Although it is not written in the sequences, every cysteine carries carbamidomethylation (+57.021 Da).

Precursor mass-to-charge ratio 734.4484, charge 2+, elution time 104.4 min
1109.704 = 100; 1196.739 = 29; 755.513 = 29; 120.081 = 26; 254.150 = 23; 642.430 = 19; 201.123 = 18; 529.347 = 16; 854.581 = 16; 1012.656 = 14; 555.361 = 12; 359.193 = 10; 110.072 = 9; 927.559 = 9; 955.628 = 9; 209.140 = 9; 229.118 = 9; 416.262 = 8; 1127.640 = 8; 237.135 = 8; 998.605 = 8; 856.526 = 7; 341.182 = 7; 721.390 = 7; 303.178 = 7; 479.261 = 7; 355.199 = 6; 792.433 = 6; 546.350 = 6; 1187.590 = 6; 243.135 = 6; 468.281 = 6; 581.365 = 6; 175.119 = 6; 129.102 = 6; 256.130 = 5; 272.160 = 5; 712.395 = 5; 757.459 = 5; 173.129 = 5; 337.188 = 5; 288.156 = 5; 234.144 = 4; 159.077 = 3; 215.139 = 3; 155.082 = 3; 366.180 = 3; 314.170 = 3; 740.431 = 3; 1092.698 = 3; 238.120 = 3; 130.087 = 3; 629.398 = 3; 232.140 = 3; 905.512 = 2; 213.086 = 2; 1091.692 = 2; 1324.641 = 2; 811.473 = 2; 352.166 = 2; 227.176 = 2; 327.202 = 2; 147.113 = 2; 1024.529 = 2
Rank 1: ASISPGTVLIILAGR (99%)
Modified residues: none | Elemental formula: C66H118N18O19 | Calculated mass: 1466.8821 Da | Precursor mass error: +0.1 ppm | Explained intensity: 68% | Bonds covered: 13 of 14 | Protein: Large ribosomal subunit protein uL6 N-terminal domain-containing protein (LOC101262004, A0A3Q7FXU4) | Protein positions: 83-97 | Precursor neutral mass: 1466.882 Da
Annotated peaks:
155.082  internal-PG
159.077  b2
173.129  internal-SI-CO
175.119  y1
201.123  internal-SI
227.176  internal-LI
232.140  y2
238.120  internal-PGT-H2O
254.150  b3-H2O
256.130  internal-PGT
272.160  b3
288.156  internal-SIS
303.178  y3
341.182  b4-H2O
355.199  internal-ISPG
359.193  b4
416.262  y4
468.281  internal-PGTVL
529.347  y5
546.350  y11-H2O++
555.361  y11++
581.365  internal-PGTVLI
642.430  y6
755.513  y7
854.581  y8
955.628  y9
1012.656  y10
1091.692  y11-H2O
1092.698  y11-H2O iso1
1109.704  y11
1196.739  y12
Probably co-isolated: HVEIIEAIDEELVHEIVSK (3+, m/z 734.73): y1 147.113, y2 234.144, b2 237.135, b3 366.180, b4 479.261, y6 712.395, b6 721.390, y7 811.473, b8 905.512

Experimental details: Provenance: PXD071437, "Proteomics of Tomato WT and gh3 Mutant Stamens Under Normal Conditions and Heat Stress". The material is from Solanum lycopersicum. Conditions of this sample: strain: Micro-Tom; material: stamens from 10 mm floral buds. Proteolysis was carried out with trypsin. Measured on Q Exactive.